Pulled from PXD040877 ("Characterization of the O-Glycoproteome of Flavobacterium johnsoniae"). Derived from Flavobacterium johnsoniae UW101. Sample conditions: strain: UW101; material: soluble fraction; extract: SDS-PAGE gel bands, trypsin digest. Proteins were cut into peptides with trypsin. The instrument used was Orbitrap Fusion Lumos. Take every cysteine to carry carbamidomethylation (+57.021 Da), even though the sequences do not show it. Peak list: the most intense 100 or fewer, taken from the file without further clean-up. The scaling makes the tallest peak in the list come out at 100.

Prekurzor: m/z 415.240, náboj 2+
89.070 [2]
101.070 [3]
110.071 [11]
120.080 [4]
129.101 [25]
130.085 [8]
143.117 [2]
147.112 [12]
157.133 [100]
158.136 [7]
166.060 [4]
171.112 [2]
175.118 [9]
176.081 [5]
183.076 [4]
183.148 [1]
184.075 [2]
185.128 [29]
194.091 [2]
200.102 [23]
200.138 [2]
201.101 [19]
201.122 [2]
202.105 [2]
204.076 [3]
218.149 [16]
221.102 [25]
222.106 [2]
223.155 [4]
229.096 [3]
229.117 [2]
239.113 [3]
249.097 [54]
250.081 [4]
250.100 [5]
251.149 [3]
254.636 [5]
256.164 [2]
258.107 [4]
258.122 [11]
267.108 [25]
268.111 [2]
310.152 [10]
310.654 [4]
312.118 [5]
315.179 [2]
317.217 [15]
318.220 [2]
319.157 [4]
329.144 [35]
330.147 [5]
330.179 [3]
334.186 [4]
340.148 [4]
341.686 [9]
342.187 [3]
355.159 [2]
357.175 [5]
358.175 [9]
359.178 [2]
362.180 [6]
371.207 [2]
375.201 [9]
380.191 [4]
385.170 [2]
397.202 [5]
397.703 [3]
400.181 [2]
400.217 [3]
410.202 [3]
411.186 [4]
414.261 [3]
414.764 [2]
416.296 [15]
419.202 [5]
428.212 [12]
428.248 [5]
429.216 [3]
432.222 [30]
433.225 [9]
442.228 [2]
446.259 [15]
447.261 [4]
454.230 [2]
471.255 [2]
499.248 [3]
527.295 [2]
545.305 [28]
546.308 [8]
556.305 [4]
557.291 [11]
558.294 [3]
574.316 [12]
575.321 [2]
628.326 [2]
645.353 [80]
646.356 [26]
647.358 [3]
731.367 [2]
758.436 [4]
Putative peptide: ALAQEVAK
Match confidence: high
Mods: none | Molecular formula: C36H64N10O12 | Calculated mass: 828.4705 Da | Precursor neutral mass: 828.465 Da
What each peak is: y1 +K 147.11 | y2 +A 218.15 | y3 +V 317.22 | y4 +E 446.26 | y5 +Q 574.32 | y6 +A 645.35 | y7 +L 758.44 | b2 +AL 185.13 | b3 +A 256.16 | y1-H2O 129.10 | y1-NH3 130.09 | y2-H2O 200.14 | y2-NH3 201.12 | y4-H2O 428.25 | y5-H2O 556.31 | y5-NH3 557.29 | y6-NH3 628.33 | y7-NH3++ 371.21 | a2 157.13 | int. AQE 329.14 | int. QEV 357.18 | int. AQEV 428.21 | int. LAQE 442.23 | imm(Q) 101.07 | a2 isotope 158.14 | y3 isotope 318.22 | int. AQE isotope 330.15 | int. AQEV isotope 429.22 | y4 isotope 447.26 | y5-NH3 isotope 558.29 | y5 isotope 575.32 | y6 isotope 646.36 | y6 2nd isotope 647.36